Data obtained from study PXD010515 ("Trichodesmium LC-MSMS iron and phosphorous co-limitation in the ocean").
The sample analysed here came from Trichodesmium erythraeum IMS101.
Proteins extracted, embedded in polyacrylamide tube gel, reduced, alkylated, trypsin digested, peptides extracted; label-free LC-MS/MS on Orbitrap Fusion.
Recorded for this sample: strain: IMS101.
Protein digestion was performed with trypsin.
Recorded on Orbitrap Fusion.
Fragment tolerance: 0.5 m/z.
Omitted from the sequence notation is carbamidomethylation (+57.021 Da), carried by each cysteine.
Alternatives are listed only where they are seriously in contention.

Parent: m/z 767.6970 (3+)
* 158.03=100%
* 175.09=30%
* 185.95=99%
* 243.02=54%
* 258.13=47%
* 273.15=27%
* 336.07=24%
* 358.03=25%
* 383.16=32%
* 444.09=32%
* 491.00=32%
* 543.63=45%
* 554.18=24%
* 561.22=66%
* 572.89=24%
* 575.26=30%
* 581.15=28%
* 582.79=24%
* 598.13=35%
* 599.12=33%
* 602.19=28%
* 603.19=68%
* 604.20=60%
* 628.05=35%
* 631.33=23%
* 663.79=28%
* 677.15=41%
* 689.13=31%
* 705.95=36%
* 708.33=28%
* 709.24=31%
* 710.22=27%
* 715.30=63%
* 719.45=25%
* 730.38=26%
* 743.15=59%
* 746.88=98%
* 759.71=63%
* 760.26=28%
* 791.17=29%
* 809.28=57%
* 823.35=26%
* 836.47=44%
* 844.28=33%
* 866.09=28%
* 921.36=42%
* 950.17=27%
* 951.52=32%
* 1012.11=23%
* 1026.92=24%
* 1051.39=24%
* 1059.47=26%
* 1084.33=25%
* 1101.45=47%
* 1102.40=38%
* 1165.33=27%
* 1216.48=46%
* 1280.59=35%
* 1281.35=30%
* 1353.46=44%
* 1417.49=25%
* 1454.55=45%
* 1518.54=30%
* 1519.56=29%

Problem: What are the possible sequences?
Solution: NAGASGIIVTHDQEEAM(ox)AISDR, 99%

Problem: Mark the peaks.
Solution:
m/z 158.03: a2
m/z 175.09: y1
m/z 185.95: b2
m/z 243.02: b3
m/z 273.15: y2-17
m/z 554.18: b7-17
m/z 561.22: y5
m/z 705.95: y20(3+)
m/z 708.33: y6
m/z 709.24: y12(2+)
m/z 759.71: y13(2+)
m/z 809.28: y14(2+)
m/z 866.09: y15(2+)
m/z 1165.33: y10
m/z 1280.59: y11
m/z 1417.49: y12
m/z 1518.54: y13
m/z 1519.56: y13+i